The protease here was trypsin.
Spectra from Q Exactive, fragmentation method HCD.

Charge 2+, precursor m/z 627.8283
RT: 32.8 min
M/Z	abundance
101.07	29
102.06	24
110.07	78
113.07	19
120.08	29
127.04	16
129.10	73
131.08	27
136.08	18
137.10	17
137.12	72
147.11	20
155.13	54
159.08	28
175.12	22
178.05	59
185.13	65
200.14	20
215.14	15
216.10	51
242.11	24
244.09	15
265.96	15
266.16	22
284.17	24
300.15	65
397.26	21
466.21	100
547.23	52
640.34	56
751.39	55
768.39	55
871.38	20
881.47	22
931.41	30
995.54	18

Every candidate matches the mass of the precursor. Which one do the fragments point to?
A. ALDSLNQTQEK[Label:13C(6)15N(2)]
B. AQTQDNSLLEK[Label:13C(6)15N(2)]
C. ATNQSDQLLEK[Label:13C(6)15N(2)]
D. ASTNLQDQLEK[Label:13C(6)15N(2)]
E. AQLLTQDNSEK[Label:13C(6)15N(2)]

D.

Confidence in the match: high
Marked peaks:
- y1+, 155.13
- y2+, 284.17
- y3+, 397.26
- y5+, 640.34
- y6+, 768.39
- y7+, 881.47
- y8+, 995.54
- b2+, 159.08
- y1-H2O+, 137.12
- y2-H2O+, 266.16
- y6-NH3+, 751.39
- b3-H2O+, 242.11
- a2+, 131.08
- Q immonium, 101.07
- E immonium, 102.06